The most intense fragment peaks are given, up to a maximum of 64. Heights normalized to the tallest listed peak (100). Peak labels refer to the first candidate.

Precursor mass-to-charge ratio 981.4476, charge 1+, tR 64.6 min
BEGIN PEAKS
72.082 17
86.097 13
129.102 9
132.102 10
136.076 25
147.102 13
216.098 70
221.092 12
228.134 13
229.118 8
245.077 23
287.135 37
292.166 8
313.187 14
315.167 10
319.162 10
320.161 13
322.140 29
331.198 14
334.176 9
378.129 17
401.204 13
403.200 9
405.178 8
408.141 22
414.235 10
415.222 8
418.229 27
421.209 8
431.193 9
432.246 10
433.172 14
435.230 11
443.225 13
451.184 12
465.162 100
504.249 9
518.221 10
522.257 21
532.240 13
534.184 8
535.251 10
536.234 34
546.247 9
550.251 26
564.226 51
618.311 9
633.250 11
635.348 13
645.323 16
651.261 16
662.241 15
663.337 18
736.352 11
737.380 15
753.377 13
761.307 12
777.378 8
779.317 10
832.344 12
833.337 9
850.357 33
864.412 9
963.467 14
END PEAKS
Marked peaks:
132.102 → y1 +L
331.198 → y3 +QA
418.229 → y4 +S
737.380 → y7 +YGV
245.077 → b2 +DE
408.141 → b3 +Y
465.162 → b4 +G
564.226 → b5 +V
651.261 → b6 +S
779.317 → b7 +Q
850.357 → b8 +A
313.187 → y3-H2O
401.204 → y4-NH3
633.250 → b6-H2O
761.307 → b7-H2O
832.344 → b8-H2O
833.337 → b8-NH3
536.234 → a5
287.135 → int SQA
315.167 → int VSQ
320.161 → int YGV
72.082 → immonium V
86.097 → immonium L/I
136.076 → immonium Y
Leading candidate: DEYGVSQAL, 90%
Mods: none; Theoretical neutral mass: 980.4451 Da; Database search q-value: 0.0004; Protein match: SWI/SNF-related matrix-associated actin-dependent regulator of chromatin subfamily A member 4 (SMARCA4, P51532); Residues whose order the peaks leave open: D1-E2
Probably co-isolated: VETGYLNSV (1+), giving b2 229.118, y3 319.162, y4 432.246, b5 550.251, b6 663.337, y7 753.377, b7 777.378, b8 864.412

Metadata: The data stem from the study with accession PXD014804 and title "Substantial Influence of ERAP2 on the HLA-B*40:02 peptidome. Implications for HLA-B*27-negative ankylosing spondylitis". In terms of species, the sample is from Homo sapiens. Experimental condition: strain: HMy2.C1R transfected with HLA-B*40:02; material: B lymphoblastoid cells; extract: HLA class I-bound peptides (W6/32 immunoaffinity, acid elution). No enzymatic digestion preceded the measurement of these peptides. How were the spectra acquired? On Q Exactive, using HCD.